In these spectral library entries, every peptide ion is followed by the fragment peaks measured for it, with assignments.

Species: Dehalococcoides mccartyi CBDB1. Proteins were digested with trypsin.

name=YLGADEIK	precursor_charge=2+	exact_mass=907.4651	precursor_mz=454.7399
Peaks
129.102 | 5 y1-H2O
130.086 | 3 y1-NH3
136.076 | 89 immonium Y
141.066 | 5
147.044 | 1
147.113 | 5 y1
147.887 | 2
147.893 | 2
147.900 | 2
147.914 | 3
147.920 | 3
147.926 | 2
151.187 | 2
159.077 | 3 AD-CO internal
175.087 | 2
175.119 | 2
183.149 | 11
185.165 | 3
187.072 | 2 AD internal
201.123 | 3
210.026 | 2
211.144 | 4
215.139 | 2
242.187 | 2 y2-H2O
244.094 | 3 GAD internal
244.166 | 5
245.077 | 3 DE internal
249.160 | 69 a2
251.103 | 2
260.197 | 10 y2
277.155 | 9 b2
334.177 | 2 b3
338.858 | 3
339.193 | 2
342.204 | 1
345.140 | 2
345.214 | 2
355.126 | 2
357.177 | 2 LGAD internal
371.229 | 3 y3-H2O
373.136 | 14 GADE internal
373.207 | 2 y7++
389.239 | 3 y3
400.194 | 2
401.469 | 2
402.714 | 3
458.226 | 6
459.260 | 2
486.220 | 4
504.267 | 3 y4
507.783 | 19
566.272 | 2
575.307 | 4 y5
588.347 | 2
589.314 | 6
614.315 | 2 y6-H2O
632.326 | 100 y6
646.830 | 2
676.328 | 2
745.411 | 24 y7
804.422 | 23
886.467 | 2
917.508 | 7
918.498 | 2
END
P(correct): 0.99

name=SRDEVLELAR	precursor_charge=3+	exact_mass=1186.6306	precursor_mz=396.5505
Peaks
129.102 | 2
136.076 | 2
157.134 | 2 LA-CO internal
158.093 | 4 y1-NH3
160.043 | 1
175.119 | 28 y1
180.124 | 2 y3++
185.129 | 1 LA internal
185.165 | 2
197.128 | 4
206.154 | 2
215.139 | 9 LE-CO internal
222.099 | 1
225.124 | 1 LE-H2O internal
227.114 | 3 b2-NH3
229.130 | 9 y2-NH3
230.611 | 2
243.134 | 7 LE internal
244.608 | 2 b4++
246.156 | 21 y2
262.135 | 1
271.140 | 3
280.146 | 14
301.187 | 2 y5++
324.203 | 2
336.687 | 2
342.214 | 4 y3-NH3
356.219 | 1 LEL internal
359.168 | 9 b3
359.240 | 57 y3
378.049 | 2
378.238 | 1
401.210 | 1
460.216 | 16 a4
470.273 | 21 y4-H2O
471.184 | 1 b4-NH3
488.211 | 99 b4
488.283 | 95 y4
541.274 | 1
556.274 | 1
559.284 | 17 a5
565.348 | 2
569.267 | 3 b5-H2O
583.356 | 2 y5-H2O
584.347 | 1
586.296 | 1
587.279 | 100 b5
601.299 | 2
601.368 | 37 y5
672.368 | 9 a6
700.364 | 20 b6
716.324 | 2
730.339 | 1
801.409 | 2 a7
829.406 | 10 b7
END
P(correct): 0.99

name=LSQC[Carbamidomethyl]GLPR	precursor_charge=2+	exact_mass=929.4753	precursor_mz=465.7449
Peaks
129.102 | 2
133.043 | 2 immonium C(cam)
173.129 | 7 a2
175.119 | 3 y1
181.061 | 2
193.133 | 2
200.139 | 2
201.124 | 6 b2
210.026 | 3
216.098 | 4
226.020 | 2
255.145 | 2 y2-NH3
272.172 | 22 y2
311.172 | 3 b3-H2O
329.091 | 4
356.682 | 16
362.027 | 2
365.688 | 4 y6++
384.681 | 2
385.257 | 2 y3
391.167 | 3
391.681 | 1
398.174 | 6
398.677 | 20
399.171 | 2
400.671 | 4
405.181 | 3
405.676 | 2
406.675 | 3
407.179 | 27
407.682 | 50
409.203 | 3 y7++
413.695 | 10
414.185 | 8
419.178 | 7
419.683 | 17
427.188 | 2
427.692 | 37
428.196 | 65 C[Carbamidomethyl]GLP internal
428.688 | 13
429.185 | 17
432.088 | 2
435.690 | 3
436.192 | 6
436.697 | 100
442.278 | 20 y4
455.748 | 1
456.241 | 4
479.227 | 2
491.780 | 2
505.281 | 1
505.778 | 2
602.309 | 37 y5
625.309 | 2
691.308 | 6
703.375 | 3
713.342 | 6 y6-NH3
730.368 | 21 y6
761.415 | 2
799.390 | 3 y7-H2O
800.380 | 4 y7-NH3
817.400 | 28 y7
827.384 | 4
873.396 | 6
END
P(correct): 0.99

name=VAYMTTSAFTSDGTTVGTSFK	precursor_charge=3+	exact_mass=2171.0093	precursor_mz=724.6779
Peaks
120.081 | 13 immonium F
136.076 | 16 immonium Y
143.118 | 14 a2
171.113 | 15 b2
219.112 | 4 AF internal
234.455 | 3
249.123 | 4 FT internal
267.116 | 3
282.186 | 5
289.155 | 4
299.062 | 3
307.115 | 3
334.177 | 14 b3
367.239 | 4
367.395 | 3
381.214 | 7 y3
404.189 | 4
441.210 | 5
441.244 | 4
452.290 | 9
461.191 | 3
465.218 | 5 b4
482.260 | 6 y4
497.747 | 5 y10-H2O++
531.118 | 6
537.344 | 12
539.284 | 34 y5
562.785 | 4
566.265 | 4 b5
622.397 | 23
629.771 | 3
638.350 | 16 y6
649.302 | 4 b6-H2O
656.311 | 4
707.450 | 100
715.944 | 3
733.693 | 3
739.396 | 20 y7
776.363 | 4
789.363 | 6
807.372 | 7 b8-H2O
825.384 | 4 b8
840.447 | 8 y8
845.401 | 4 y17-H2O++
851.449 | 3
879.462 | 5 y9-H2O
897.470 | 23 y9
921.336 | 4
972.440 | 7
994.485 | 5 y10-H2O
995.000 | 3
1012.491 | 18 y10
1027.970 | 3 y20-H2O++
1028.902 | 3
1061.616 | 3
1081.518 | 8 y11-H2O
1099.530 | 24 y11
1182.566 | 7 y12-H2O
1200.577 | 14 y12
1330.640 | 5
1348.634 | 4
1348.836 | 3
1421.420 | 4
1753.896 | 3
END
P(correct): 0.99

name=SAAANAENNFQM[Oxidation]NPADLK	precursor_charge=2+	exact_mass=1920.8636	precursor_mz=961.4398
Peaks
147.113 | 15 y1
147.882 | 17
147.888 | 21
147.901 | 27
147.914 | 24
147.921 | 24
147.927 | 22
230.113 | 27 b3
260.197 | 52 y2
278.398 | 13
301.151 | 21 b4
311.908 | 14
346.999 | 15
363.779 | 14
375.224 | 17 y3
398.167 | 30 b5-NH3
415.194 | 19 b5
469.204 | 16 b6-NH3
478.127 | 13
486.233 | 16 b6
494.149 | 14
527.247 | 14
543.314 | 100 y5
569.754 | 13
626.995 | 13
653.549 | 13
657.206 | 15
657.356 | 39 y6
664.874 | 14
667.422 | 13
681.058 | 15
709.318 | 16
718.626 | 14
730.727 | 14
734.211 | 15
798.879 | 14
804.392 | 27 y7
826.327 | 17 b9-NH3
847.394 | 20
855.076 | 15
875.760 | 18
881.324 | 14
882.903 | 15
889.776 | 17
905.468 | 16
915.429 | 13 y8-NH3
932.451 | 39 y8
952.929 | 25 precursor-NH3++
1077.844 | 13
1079.520 | 29 y9
1128.649 | 15
1193.566 | 39 y10
1220.147 | 15
1243.594 | 15
1289.582 | 14
1307.609 | 51 y11
1347.218 | 13
1362.540 | 16 b13-NH3
1387.917 | 13
1436.645 | 45 y12
1507.689 | 34 y13
1621.732 | 18 y14
1714.589 | 13
1824.497 | 13
END
P(correct): 0.99